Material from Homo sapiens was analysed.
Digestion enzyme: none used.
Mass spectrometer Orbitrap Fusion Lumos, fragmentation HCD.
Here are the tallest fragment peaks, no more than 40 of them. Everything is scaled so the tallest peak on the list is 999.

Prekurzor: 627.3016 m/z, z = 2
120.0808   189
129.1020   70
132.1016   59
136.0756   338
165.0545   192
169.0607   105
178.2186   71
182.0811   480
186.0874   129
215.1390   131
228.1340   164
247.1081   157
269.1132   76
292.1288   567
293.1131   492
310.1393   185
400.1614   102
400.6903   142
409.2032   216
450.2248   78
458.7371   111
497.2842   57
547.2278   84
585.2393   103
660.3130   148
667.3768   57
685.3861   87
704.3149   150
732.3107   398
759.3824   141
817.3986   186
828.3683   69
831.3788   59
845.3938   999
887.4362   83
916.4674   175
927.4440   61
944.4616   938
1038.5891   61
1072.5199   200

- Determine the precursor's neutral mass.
  M = (m/z − 1.00728) × 2 = 1252.589 Da.

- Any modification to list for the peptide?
  No, nothing to report.

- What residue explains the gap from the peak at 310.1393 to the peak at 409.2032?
  Subtraction gives 99.0639, which matches the residue mass of valine (V) (99.0684).

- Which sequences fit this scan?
  GQFDHFLVQY, 99%

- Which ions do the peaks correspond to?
  120.08 → imm. F
136.08 → imm. Y
169.06 → b2-NH3
182.08 → y1
186.09 → b2
228.13 → internal VQ
292.13 → y2-H2O
293.11 → y2-NH3
310.14 → y2
400.16 → internal FDH
409.20 → y3
497.28 → internal HFLV
547.23 → internal FDHF
585.24 → b5
704.31 → a6
732.31 → b6
817.40 → a7
828.37 → b7-NH3
845.39 → b7
916.47 → a8
927.44 → b8-NH3
944.46 → b8
1072.52 → b9

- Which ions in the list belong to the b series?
  b2, b5, b6, b7, b8 and b9.